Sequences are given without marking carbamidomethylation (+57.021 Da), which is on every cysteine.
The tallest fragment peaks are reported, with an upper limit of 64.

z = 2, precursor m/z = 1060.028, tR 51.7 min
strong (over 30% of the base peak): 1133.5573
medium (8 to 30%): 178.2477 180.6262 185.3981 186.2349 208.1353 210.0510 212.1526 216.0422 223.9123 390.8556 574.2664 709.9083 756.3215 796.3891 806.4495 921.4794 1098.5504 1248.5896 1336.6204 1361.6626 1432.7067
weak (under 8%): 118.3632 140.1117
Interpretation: AIQNM[+15.9949]LALDPDDSVNAFLR (confidence 90%)
Mods: oxidation on M5; Molecular formula: C91H147N25O31S; Monoisotopic mass: 2118.0416 Da; Matched intensity: 53%; Bonds covered: 7 of 18; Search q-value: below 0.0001
Peak annotations:
- b5, 574.2664
- y7, 806.4495
- y8, 921.4794
- y10, 1133.5573
- y11, 1248.5896
- y12, 1361.6626
- y13, 1432.7067

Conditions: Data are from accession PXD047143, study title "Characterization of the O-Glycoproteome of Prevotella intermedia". Species of origin: Prevotella intermedia ATCC 25611 = DSM 20706. Experimental condition: strain: ATCC 25611. The protein sample was treated with trypsin for digestion. What were the spectra measured on? Orbitrap Fusion Lumos.